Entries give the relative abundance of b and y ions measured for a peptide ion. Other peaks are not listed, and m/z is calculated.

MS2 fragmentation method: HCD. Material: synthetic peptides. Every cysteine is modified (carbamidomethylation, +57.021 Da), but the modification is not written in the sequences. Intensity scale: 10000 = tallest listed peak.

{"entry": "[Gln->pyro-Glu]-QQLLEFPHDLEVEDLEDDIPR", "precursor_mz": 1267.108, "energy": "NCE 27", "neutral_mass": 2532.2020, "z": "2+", "ms2": [[175.119, 1600, "y1"], [272.172, 3999, "y2"], [353.182, 3401, "b3"], [385.256, 3201, "y3"], [466.266, 4099, "b4"], [500.283, 3401, "y4"], [595.309, 5601, "b5"], [847.897, 2300, "y14 2+"], [857.436, 2500, "y7"], [896.423, 10000, "y15 2+"], [969.958, 5898, "y16 2+"], [972.463, 1500, "y8"], [1091.516, 1801, "b9"], [1200.574, 2000, "y10"], [1204.600, 1899, "b10"], [1329.617, 1500, "y11"], [1442.701, 2700, "y12"], [1557.728, 1400, "y13"], [1676.780, 1700, "b14"], [1791.840, 4500, "y15"]]}

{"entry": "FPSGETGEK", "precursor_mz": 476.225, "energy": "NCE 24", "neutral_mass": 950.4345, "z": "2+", "ms2": [[147.113, 300, "y1"], [245.128, 1200, "b2"], [332.160, 200, "b3"], [354.164, 300, "y7 2+"], [402.690, 10000, "y8 2+"], [434.225, 300, "y4"], [620.289, 700, "y6"], [707.321, 4600, "y7"], [804.373, 2200, "y8"]]}

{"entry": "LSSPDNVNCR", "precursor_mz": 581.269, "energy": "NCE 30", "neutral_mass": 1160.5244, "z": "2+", "ms2": [[175.119, 300, "y1"], [201.123, 1100, "b2"], [288.155, 100, "b3"], [335.150, 500, "y2"], [437.695, 10000, "y7 2+"], [449.193, 2600, "y3"], [481.211, 4900, "y8 2+"], [524.727, 200, "y9 2+"], [548.261, 1300, "y4"], [662.304, 3501, "y5"], [777.331, 2700, "y6"], [874.384, 6499, "y7"], [961.416, 2500, "y8"], [1048.448, 2100, "y9"]]}

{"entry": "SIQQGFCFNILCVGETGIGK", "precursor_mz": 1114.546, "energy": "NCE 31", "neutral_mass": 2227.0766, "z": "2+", "ms2": [[147.113, 900, "y1"], [201.123, 2200, "b2"], [204.134, 3601, "y2"], [317.218, 500, "y3"], [329.182, 2700, "b3"], [374.240, 3799, "y4"], [457.241, 500, "b4"], [475.287, 4099, "y5"], [514.262, 1300, "b5"], [604.330, 1100, "y6"], [661.352, 10000, "y7"], [760.420, 3999, "y8"], [920.451, 7998, "y9"], [1033.535, 7700, "y10"], [1082.472, 400, "b9"], [1146.619, 2000, "y11"], [1195.556, 1000, "b10"], [1260.662, 3701, "y12"], [1407.730, 2700, "y13"], [1567.740, 2900, "b13"], [1714.829, 800, "y15"], [1771.851, 2200, "y16"], [1899.909, 400, "y17"]]}

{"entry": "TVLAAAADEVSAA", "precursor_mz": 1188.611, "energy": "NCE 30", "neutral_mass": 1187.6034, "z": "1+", "ms2": [[161.092, 286, "y2"], [201.123, 3857, "b2"], [248.124, 428, "y3"], [314.207, 5430, "b3"], [347.193, 286, "y4"], [385.245, 7002, "b4"], [456.282, 9858, "b5"], [527.319, 10000, "b6"], [598.356, 4570, "b7"], [713.383, 7144, "b8"], [842.425, 6284, "b9"], [941.494, 1143, "b10"], [1028.526, 428, "b11"]]}

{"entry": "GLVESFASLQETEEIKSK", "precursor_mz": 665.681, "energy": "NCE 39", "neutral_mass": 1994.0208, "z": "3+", "ms2": [[147.113, 3701, "y1"], [171.113, 10000, "b2"], [234.145, 6099, "y2"], [270.181, 2400, "b3"], [362.240, 6499, "y3"], [399.224, 500, "b4"], [475.324, 3701, "y4"], [602.825, 500, "y10 2+"], [604.366, 2800, "y5"], [646.341, 800, "y11 2+"], [681.859, 600, "y12 2+"], [704.361, 300, "b7"], [733.409, 2300, "y6"], [798.909, 400, "y14 2+"], [834.457, 4099, "y7"], [963.499, 4500, "y8"], [1091.558, 3701, "y9"], [1204.642, 2500, "y10"], [1291.674, 3401, "y11"], [1362.711, 1400, "y12"]]}

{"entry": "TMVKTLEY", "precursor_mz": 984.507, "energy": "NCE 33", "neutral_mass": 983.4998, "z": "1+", "ms2": [[233.095, 10000, "b2"], [332.164, 2800, "b3"], [460.259, 1700, "b4"], [561.307, 5498, "b5"], [653.350, 3601, "y5"], [674.391, 2300, "b6"], [752.419, 1100, "y6"], [803.433, 1300, "b7"]]}

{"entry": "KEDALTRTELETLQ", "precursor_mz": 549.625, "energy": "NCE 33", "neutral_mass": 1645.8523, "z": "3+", "ms2": [[147.076, 10000, "y1"], [258.145, 200, "b2"], [260.160, 1000, "y2"], [373.172, 300, "b3"], [522.770, 700, "b9 2+"], [557.293, 300, "b5"], [579.312, 1200, "b10 2+"], [643.833, 2200, "b11 2+"], [658.341, 200, "b6"], [694.357, 3000, "b12 2+"], [695.365, 400, "y12 2+"], [750.899, 800, "b13 2+"], [814.442, 100, "b7"], [915.489, 500, "b8"], [1044.532, 200, "b9"], [1286.659, 100, "b11"]]}

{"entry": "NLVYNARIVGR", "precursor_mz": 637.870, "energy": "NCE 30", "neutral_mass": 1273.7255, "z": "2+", "ms2": [[175.119, 5171, "y1"], [228.134, 10000, "b2"], [232.140, 1265, "y2"], [327.203, 5400, "b3"], [331.209, 1149, "y3"], [336.219, 460, "y6 2+"], [393.241, 230, "y7 2+"], [444.293, 1609, "y4"], [474.772, 1149, "y8 2+"], [490.266, 230, "b4"], [524.307, 2184, "y9 2+"], [580.849, 920, "y10 2+"], [604.309, 345, "b5"], [671.431, 345, "y6"], [785.474, 690, "y7"], [831.447, 1149, "b7"], [944.531, 460, "b8"], [948.537, 2413, "y8"], [1043.600, 1035, "b9"], [1047.606, 1609, "y9"], [1100.621, 2988, "b10"]]}